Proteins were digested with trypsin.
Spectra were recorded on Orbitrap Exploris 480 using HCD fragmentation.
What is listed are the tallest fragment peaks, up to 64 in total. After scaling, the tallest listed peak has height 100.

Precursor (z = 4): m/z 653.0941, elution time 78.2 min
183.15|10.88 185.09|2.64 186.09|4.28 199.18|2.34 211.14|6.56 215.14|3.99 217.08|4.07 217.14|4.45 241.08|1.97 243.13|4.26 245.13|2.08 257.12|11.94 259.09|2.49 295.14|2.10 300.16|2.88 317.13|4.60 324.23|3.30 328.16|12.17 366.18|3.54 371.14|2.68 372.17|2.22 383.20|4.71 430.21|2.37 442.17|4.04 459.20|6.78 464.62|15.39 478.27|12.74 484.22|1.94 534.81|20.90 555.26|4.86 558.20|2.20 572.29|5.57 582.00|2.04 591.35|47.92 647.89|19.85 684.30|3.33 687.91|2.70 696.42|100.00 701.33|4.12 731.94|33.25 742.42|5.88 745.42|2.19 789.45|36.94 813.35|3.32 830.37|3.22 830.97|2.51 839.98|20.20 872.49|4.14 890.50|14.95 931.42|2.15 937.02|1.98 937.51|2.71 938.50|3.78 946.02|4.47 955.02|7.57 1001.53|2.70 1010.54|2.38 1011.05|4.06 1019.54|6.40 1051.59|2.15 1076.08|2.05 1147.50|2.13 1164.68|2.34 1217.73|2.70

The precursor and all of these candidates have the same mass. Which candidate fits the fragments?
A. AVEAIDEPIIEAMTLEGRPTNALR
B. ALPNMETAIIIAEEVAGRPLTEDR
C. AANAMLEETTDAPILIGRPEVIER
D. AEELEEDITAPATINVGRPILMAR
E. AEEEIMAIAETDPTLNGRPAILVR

Final answer: C, AANAMLEETTDAPILIGRPEVIER. Per candidate, the matched b and y ions number 0 for A, 0 for B, 21 for C, 2 for D and 2 for E.

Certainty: 99%
Peak assignments:
PI-CO internal	183.15
AN internal	186.09
PI internal	211.14
LE-CO internal	215.14
TD internal	217.08
ML-CO internal	217.14
EE-H2O internal	241.08
LE internal	243.13
ML internal	245.13
b(3)	257.12
EE internal	259.09
a(4)	300.16
NAM internal	317.13
PIL internal	324.23
b(4)	328.16
LEE internal	372.17
RPE internal	383.20
NAML internal	430.21
b(5)-NH3	442.17
b(5)	459.20
y(12)+++	464.62
y(8)++	478.27
y(9)++	534.81
b(6)-NH3	555.26
b(6)	572.29
y(10)++	591.35
y(11)++	647.89
b(7)-NH3	684.30
y(12)-NH3++	687.91
y(12)++	696.42
b(7)	701.33
y(13)++	731.94
y(14)++	789.45
b(8)-NH3	813.35
b(8)	830.37
y(15)-H2O++	830.97
y(15)++	839.98
y(16)++	890.50
b(9)	931.42
y(8)-H2O	937.51
y(8)-NH3	938.50
y(17)-H2O++	946.02
y(17)++	955.02
y(18)-H2O++	1010.54
y(18)-H2O++ isotope	1011.05
y(18)++	1019.54
y(9)-NH3	1051.59
y(19)++	1076.08
b(11)	1147.50
y(10)-NH3	1164.68